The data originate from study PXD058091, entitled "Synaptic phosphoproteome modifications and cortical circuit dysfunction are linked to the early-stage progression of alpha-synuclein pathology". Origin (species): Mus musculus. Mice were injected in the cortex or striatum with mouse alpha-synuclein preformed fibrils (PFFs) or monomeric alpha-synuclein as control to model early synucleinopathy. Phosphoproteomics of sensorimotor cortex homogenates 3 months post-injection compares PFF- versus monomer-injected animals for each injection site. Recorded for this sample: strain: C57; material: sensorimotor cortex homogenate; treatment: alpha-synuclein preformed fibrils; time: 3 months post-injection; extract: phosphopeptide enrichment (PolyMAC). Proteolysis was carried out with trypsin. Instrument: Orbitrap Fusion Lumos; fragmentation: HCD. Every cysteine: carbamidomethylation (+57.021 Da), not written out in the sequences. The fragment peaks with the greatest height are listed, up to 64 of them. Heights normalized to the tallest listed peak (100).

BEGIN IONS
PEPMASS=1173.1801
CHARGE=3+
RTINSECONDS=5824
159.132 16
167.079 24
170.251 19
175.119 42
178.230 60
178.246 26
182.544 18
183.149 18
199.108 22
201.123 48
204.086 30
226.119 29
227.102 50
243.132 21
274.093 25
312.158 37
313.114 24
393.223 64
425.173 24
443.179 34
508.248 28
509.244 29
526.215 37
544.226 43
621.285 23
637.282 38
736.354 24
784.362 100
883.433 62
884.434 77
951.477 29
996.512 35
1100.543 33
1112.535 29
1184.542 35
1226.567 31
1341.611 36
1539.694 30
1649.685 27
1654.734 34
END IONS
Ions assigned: y1 (175.119), y3 (393.223), y4 (508.248), y6 (784.362), y7 (883.433), y8 (996.512), y10 (1226.567), a2 (201.123), int. PESE (443.179)
What it could be: {"EVPESET(+79.97)PVDTNLIELDTNDDDIVFEDFAR": "uncertain", "EVPES(+79.97)ETPVDTNLIELDTNDDDIVFEDFAR": "outside chance", "EVPESETPVDTNLIELDT(+79.97)NDDDIVFEDFAR": "outside chance", "EVPESETPVDT(+79.97)NLIELDTNDDDIVFEDFAR": "outside chance"}
From protein: Beta-arrestin-1 (Arrb1, Q8BWG8)
Observed mass: 3516.518 Da